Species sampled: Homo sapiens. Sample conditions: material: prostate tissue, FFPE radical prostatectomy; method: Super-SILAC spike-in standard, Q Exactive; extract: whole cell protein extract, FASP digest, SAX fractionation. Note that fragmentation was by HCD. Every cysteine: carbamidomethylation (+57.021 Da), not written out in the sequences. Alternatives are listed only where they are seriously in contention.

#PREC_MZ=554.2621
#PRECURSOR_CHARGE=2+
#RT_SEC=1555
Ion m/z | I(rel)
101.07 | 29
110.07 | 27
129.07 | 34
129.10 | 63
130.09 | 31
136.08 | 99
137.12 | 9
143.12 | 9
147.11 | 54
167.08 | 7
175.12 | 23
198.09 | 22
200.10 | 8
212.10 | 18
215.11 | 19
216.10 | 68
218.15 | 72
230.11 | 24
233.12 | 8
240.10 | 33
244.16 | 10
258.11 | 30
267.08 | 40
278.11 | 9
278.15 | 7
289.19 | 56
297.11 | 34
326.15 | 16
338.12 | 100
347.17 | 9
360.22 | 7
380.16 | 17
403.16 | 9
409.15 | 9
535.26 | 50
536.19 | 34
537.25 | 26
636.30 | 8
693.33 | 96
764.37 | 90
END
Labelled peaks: y1 +K = 147.11, y2 +A = 218.15, y3 +A = 289.19, y4 +A = 360.22, y1-H2O = 129.10, y1-NH3 = 130.09, Imm-H = 110.07, Imm-Y = 136.08
Hits:
  (+43.01)-YHAGFEAAAK (0.80)